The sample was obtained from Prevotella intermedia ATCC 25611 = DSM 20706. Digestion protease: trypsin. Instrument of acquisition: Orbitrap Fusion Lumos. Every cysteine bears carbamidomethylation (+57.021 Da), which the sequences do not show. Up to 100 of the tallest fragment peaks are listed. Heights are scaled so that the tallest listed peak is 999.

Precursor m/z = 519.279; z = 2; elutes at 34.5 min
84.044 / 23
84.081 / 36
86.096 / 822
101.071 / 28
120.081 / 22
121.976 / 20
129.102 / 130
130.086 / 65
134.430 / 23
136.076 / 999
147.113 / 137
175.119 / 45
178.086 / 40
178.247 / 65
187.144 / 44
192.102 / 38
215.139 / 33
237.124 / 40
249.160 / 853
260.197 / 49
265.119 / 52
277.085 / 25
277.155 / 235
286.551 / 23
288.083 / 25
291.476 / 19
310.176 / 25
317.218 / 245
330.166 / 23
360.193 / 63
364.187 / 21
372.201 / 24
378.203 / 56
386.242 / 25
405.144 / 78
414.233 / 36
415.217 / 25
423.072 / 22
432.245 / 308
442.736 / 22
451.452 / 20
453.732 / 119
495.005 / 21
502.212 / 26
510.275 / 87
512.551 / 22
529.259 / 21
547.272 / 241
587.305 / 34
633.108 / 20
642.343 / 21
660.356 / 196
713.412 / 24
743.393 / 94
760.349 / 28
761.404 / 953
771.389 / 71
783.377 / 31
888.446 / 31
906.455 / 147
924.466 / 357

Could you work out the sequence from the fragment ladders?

Neutral mass 1036.543 Da (precursor m/z 519.279, 2+).

y ladder as read from the C-terminus, with water plus a proton (19.018) as the base:
y1 147.113: +128.095 = K
y2 260.197: +113.084 = L/I
y3 317.218: +57.021 = G
y4 432.245: +115.027 = perhaps D
y5 547.272: +115.027 = D
y6 660.356: +113.084 = L/I
y7 761.404: +101.048 = T
y8 924.466: +163.062 = Y
From the final y ion to the full peptide (MH+): 113.08 = L/I

b ions: N-terminus first, starting mass one proton (1.007):
b2 277.155: +276.148 = a gap (could be L/I + Y, in either order)
b3 378.203: +101.048 = T

From these steps alone: LYTLD[115.027]GLK. L = Leu or Ile.

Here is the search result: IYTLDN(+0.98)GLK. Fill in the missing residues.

- N(+0.98): calculated 115.027, observed 115.027
Its calculated mass is 1036.544 Da, and the precursor gives 1036.543.

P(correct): 99%
Assigned peaks: {"147.113": "y(1)", "260.197": "y(2)", "317.218": "y(3)", "432.245": "y(4)", "547.272": "y(5)", "660.356": "y(6)", "761.404": "y(7)", "924.466": "y(8)", "277.155": "b(2)", "378.203": "b(3)", "129.102": "y(1)-H2O", "130.086": "y(1)-NH3", "414.233": "y(4)-H2O", "415.217": "y(4)-NH3", "529.259": "y(5)-H2O", "642.343": "y(6)-H2O", "743.393": "y(7)-H2O", "372.201": "y(7)-H2O++", "906.455": "y(8)-H2O", "453.732": "y(8)-H2O++", "360.193": "b(3)-H2O", "760.349": "b(7)-H2O", "249.160": "a(2)", "510.275": "precursor-H2O++", "187.144": "internal TL-CO", "215.139": "internal TL", "237.124": "internal YT-CO", "265.119": "internal YT", "288.083": "internal DN(+0.98)G", "330.166": "internal TLD", "84.081": "imm(K-NH3)", "86.096": "imm(L/I)", "136.076": "imm(Y)"}